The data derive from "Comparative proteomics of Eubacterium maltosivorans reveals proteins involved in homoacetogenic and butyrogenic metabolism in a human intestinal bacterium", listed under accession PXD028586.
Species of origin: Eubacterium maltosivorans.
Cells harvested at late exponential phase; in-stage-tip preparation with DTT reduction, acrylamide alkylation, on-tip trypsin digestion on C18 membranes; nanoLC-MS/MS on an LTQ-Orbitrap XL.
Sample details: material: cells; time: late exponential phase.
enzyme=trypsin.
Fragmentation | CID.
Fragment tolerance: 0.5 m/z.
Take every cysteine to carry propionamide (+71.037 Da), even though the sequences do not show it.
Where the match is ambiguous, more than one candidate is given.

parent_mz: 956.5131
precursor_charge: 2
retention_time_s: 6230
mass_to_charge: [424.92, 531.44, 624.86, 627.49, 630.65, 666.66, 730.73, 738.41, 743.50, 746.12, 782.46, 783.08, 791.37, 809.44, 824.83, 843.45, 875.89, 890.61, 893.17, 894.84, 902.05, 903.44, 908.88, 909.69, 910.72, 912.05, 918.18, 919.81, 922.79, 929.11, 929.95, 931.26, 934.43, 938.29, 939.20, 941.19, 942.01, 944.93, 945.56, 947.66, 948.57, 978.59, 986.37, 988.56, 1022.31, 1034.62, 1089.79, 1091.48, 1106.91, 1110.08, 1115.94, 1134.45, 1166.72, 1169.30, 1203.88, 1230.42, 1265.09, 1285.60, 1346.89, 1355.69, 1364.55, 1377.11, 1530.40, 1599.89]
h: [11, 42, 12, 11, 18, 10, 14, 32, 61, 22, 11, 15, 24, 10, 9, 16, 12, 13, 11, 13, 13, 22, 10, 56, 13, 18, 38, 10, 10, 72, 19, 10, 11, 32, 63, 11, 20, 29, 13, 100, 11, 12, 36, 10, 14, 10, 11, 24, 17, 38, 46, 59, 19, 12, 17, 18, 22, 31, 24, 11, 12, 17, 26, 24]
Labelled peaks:
947.66	precursor-H2O 2+
743.50	y6
1115.94	y10
531.44	y4
986.37	y9
1285.60	y12
1599.89	y15
630.65	y5
627.49	b6
Sequence: QIAENAGLEGSVIVNELR
How sure: fairly confident, 90%
Elemental formula: C81H138N24O29
Monoisotopic mass: 1911.0062 Da
Precursor error: +2.9 ppm
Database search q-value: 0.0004
Protein match: Chaperonin GroEL (groL, A0A4P9CBZ7)
Residues: 452-469
Order not shown by the fragments: Q1-A3, E4-A6, G7-L8, G10-V12, N15-R18